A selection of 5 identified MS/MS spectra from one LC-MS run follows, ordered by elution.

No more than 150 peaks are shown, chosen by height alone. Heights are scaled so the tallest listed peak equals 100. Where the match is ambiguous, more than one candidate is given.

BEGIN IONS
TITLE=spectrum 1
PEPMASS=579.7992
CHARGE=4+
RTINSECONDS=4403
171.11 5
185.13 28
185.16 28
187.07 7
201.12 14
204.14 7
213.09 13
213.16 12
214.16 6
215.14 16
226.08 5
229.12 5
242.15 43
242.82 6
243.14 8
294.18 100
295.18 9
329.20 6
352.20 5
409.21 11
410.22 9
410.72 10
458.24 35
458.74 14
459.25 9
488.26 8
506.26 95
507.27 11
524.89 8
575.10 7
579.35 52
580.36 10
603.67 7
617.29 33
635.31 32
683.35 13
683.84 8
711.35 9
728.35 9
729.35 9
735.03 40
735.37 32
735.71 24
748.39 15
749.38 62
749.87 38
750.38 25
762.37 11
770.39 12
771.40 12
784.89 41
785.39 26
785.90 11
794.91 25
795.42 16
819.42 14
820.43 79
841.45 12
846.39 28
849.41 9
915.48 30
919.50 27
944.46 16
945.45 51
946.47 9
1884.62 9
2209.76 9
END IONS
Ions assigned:
  294.18 y2
  409.21 y3
  506.26 y4
  635.31 y5
  748.39 y6
  819.42 y7
  410.22 y7++
  794.91 y14++
  711.35 y19+++
  735.03 y20+++
  185.13 b2
  728.35 b7
  749.38 b14++
  784.89 b15++
  841.45 b16++
  488.26 y4-H2O
  617.29 y5-H2O
  458.24 y8-H2O++
  683.35 b13-H2O++
  683.84 b13-NH3++
  187.07 int. AD
  213.09 int. PD
  215.14 int. LE-CO
  243.14 int. LE
  458.74 y8-H2O++ 13C
  459.25 y8-H2O++ 13C2
  507.27 y4 13C
  735.37 y20+++ 13C
  735.71 y20+++ 13C2
  785.39 b15++ 13C
  785.90 b15++ 13C2
Interpretation: IADENGKPRPAFSNALEPDFK (90%)
Modified residues: none
Formula: C103H158N28O33
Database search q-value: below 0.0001
Protein match: Dystroglycan 1 (Dag1, Q62165)
Neutral mass: 2315.168 Da

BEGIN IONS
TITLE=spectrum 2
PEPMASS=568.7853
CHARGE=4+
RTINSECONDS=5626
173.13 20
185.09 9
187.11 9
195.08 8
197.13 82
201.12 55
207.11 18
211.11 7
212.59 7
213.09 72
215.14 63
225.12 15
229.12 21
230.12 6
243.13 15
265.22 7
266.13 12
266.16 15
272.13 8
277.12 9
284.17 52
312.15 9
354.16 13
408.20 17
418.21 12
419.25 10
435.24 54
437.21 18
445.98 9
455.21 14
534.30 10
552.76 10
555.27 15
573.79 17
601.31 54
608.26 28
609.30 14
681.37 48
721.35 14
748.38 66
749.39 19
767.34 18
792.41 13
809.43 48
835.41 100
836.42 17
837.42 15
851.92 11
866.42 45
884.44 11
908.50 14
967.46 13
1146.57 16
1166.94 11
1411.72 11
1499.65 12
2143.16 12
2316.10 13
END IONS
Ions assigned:
  284.17 y2
  601.31 y5
  748.38 y6
  835.41 y7
  418.21 y7++
  1146.57 y10
  573.79 y10++
  243.13 b2
  266.16 y2-H2O
  225.12 b2-H2O
  354.16 b3-H2O
  455.21 b4-H2O
  555.27 b10-NH3++
  215.14 a2
  312.15 int. PDV
  408.20 int. AAHQ
  749.39 y6 13C
Interpretation: ELETVAAHQFPDVSFSMVHK (90%)
Modified residues: none
Formula: C102H154N26O31S
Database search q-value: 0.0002
Protein match: BOS complex subunit NCLN (Ncln, Q8VCM8)
Neutral mass: 2271.112 Da

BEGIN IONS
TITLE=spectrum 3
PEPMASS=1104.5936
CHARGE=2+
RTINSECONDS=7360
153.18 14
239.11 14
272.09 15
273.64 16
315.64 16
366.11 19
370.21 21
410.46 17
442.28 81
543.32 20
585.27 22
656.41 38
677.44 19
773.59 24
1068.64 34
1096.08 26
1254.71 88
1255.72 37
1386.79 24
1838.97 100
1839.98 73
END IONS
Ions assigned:
  442.28 y4
  543.32 y5
  656.41 y6
  1068.64 y10
  1254.71 y12
  1838.97 y17
  370.21 b3
  239.11 b2-H2O
  1096.08 parent-NH3++
  585.27 int. PDC[+57.0215]IV
  1255.72 y12 13C
  1839.98 y17 13C
Interpretation: QQLPDC[+57.0215]IVGEEGLILTPLGR (90%)
Modified residues: carbamidomethylation on C6
Formula: C96H162N26O31S
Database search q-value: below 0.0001
Protein match: Sphingomyelin phosphodiesterase 4 (Smpd4, Q6ZPR5)
Neutral mass: 2207.173 Da

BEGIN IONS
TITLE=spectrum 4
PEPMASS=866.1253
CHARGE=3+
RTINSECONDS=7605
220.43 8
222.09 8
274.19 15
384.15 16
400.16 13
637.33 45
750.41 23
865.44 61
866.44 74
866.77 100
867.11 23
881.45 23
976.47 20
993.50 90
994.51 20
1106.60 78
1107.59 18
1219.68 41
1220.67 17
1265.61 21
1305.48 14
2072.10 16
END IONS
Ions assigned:
  274.19 y2
  637.33 y5
  750.41 y6
  993.50 y8
  1106.60 y9
  1219.68 y10
  400.16 b3
  881.45 b8
  976.47 y8-NH3
  384.15 int. PNGD
  994.51 y8 13C
  1107.59 y9 13C
Interpretation: FDHVPLATPNGDILIQDLSFEVR (90%)
Modified residues: none
Formula: C118H182N30O36
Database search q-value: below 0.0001
Protein match: ATP-binding cassette sub-family D member 3 (Abcd3, P55096)
Neutral mass: 2595.354 Da

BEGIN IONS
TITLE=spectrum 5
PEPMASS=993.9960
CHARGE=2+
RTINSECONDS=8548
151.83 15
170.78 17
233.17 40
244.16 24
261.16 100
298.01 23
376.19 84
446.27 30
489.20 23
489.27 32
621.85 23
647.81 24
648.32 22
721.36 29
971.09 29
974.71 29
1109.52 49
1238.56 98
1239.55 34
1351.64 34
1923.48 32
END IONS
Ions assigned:
  446.27 y4
  648.32 y6
  1109.52 y10
  1238.56 y11
  1351.64 y12
  261.16 b2
  489.27 b4
  233.17 a2
  376.19 int. FLD
  1239.55 y11 13C
Interpretation: LFLDFLEEFQGSDGEIK (90%)
Modified residues: none
Formula: C92H135N19O30
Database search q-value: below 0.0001
Protein match: DNA replication licensing factor MCM6 (Mcm6, P97311)
Neutral mass: 1985.977 Da

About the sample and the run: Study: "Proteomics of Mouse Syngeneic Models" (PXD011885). The sample was sourced from Mus musculus. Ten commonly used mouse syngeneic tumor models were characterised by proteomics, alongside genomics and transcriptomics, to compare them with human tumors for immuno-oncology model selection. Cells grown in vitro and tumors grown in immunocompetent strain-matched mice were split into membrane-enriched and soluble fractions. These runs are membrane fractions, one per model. Sample conditions: strain: RENCA; tumor type: renal cancer; extract: membrane-enriched fraction. Protein digestion was performed with trypsin. Mass spectrometer Q Exactive, fragmentation HCD.